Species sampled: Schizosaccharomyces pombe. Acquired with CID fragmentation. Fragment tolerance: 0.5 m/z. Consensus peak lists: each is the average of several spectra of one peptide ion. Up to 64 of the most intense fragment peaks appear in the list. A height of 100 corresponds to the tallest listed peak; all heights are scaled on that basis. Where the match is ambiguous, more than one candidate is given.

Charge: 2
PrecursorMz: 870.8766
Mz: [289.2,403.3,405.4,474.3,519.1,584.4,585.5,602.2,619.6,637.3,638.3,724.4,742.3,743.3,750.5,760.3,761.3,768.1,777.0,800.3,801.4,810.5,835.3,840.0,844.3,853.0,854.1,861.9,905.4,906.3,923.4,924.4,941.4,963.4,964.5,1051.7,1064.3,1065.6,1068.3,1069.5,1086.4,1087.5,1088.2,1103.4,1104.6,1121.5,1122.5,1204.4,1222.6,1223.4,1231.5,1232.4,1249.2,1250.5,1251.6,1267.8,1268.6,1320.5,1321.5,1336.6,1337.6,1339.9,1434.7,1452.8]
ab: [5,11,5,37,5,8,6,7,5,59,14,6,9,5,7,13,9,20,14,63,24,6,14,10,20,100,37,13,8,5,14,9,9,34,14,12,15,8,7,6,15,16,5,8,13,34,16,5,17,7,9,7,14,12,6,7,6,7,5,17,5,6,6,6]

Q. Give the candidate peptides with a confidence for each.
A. STSENTGTYYYANNR
Match confidence: very strong
Close rivals: none in contention

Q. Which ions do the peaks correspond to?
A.
289.2 → y2
403.3 → y3
405.4 → b4
474.3 → y4
519.1 → b5
602.2 → b6-H2O
637.3 → y5
638.3 → y5 iso1
724.4 → y12-H2O²⁺
760.3 → b8-H2O
777.0 → y13²⁺
800.3 → y6
801.4 → y6 iso1
861.9 → p-H2O²⁺
923.4 → b9-H2O
941.4 → b9
963.4 → y7
964.5 → y7 iso1
1064.3 → y8
1086.4 → b10-H2O
1087.5 → b10-NH3
1103.4 → y9-H2O
1104.6 → b10 or y9-NH3
1121.5 → y9
1122.5 → y9 iso1
1204.4 → y10-H2O
1222.6 → y10
1223.4 → y10 iso1
1250.5 → b11-NH3
1251.6 → b11-NH3 iso1
1320.5 → b12-H2O
1336.6 → y11
1337.6 → y11 iso1
1434.7 → b13-H2O
1452.8 → b13

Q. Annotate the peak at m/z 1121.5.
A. The m/z 1121.5 peak is y9, meaning the last 9 residues (GTYYYANNR), charge 1+.

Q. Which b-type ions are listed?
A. b4, b5, b9 and b13.